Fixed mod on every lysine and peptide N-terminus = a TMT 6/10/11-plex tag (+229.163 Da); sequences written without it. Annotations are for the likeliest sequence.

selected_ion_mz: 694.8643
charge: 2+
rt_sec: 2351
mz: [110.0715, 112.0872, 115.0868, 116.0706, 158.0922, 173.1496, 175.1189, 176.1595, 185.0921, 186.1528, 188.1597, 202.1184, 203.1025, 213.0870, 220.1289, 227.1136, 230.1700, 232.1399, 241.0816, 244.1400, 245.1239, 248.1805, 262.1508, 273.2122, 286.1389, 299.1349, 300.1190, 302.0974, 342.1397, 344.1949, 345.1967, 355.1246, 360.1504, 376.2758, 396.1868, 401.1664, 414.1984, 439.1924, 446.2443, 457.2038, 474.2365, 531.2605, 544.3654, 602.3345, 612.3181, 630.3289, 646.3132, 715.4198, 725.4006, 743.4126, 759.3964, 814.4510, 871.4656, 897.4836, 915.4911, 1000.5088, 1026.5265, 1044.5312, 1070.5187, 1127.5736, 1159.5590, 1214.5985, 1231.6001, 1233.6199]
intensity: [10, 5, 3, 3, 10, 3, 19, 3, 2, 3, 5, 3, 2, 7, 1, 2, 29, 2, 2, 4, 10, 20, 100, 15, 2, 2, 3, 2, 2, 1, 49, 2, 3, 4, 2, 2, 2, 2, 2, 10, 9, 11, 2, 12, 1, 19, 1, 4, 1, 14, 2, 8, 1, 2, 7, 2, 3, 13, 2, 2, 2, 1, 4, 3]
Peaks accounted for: y1 at 175.1189, y2 at 262.1508, y6 at 646.3132, y7 at 759.3964, y10 at 1044.5312, b1 at 345.1967, b2 at 474.2365, b3 at 531.2605, b4 at 630.3289, b5 at 743.4126, b6 at 814.4510, b7 at 915.4911, b9 at 1127.5736, b10 at 1214.5985, y1-NH3 at 158.0922, y2-H2O at 244.1400, y2-NH3 at 245.1239, y3-NH3 at 360.1504, y4-NH3 at 457.2038, y10-H2O at 1026.5265, b4-H2O at 612.3181, b5-H2O at 725.4006, b7-H2O at 897.4836, a2 at 446.2443, a4 at 602.3345, a5 at 715.4198, internal PD-CO at 185.0921, internal PD at 213.0870, internal EGV at 286.1389, internal PDS at 300.1190, internal TPDS at 401.1664, imm R-NH3 at 112.0872, whole tag at 230.1700
Best hit: N[+0.9840]EGVLATPDSR
Match probability: 99%
Other contenders: none in contention
Chemical formula: C55[13C]4H98N15[15N]O22 | Matched intensity: 77% | Bonds covered: 9 of 10 | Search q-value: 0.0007 | Protein: Cupin type-1 domain-containing protein (KIW84_032049, A0A9D4XTC5) | Order not shown by the fragments: P8-D9

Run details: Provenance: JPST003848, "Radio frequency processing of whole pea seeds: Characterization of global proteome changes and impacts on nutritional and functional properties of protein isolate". The material is from Lathyrus oleraceus subsp. oleraceus. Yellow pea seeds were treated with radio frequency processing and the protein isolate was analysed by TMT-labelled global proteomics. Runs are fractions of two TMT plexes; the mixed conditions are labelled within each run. Conditions of this sample: material: seed protein isolate. Digest: trypsin. Tandem mass spectra were obtained on Q Exactive by means of HCD fragmentation.